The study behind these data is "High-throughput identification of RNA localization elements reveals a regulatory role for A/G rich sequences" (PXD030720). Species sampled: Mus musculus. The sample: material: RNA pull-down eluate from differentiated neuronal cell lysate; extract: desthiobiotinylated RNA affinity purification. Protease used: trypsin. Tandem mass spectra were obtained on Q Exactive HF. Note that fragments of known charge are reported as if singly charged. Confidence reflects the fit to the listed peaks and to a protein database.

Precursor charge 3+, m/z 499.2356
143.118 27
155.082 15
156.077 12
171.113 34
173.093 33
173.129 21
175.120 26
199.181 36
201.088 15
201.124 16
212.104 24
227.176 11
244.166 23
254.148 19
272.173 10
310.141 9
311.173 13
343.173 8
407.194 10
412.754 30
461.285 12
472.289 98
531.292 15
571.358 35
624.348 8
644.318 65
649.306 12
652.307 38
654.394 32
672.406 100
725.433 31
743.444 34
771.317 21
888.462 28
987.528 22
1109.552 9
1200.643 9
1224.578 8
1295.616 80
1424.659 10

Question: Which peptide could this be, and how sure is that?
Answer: AEADRPPDPWADR
Est. probability: 99%

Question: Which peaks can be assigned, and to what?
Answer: a2 (173.093), y1 (175.120), b2 (201.088), PPD internal (310.141), y3-H2O (343.173), PPDP internal (407.194), y5 (644.318), y9 (1109.552), y10 (1224.578), y11 (1295.616), y12 (1424.659)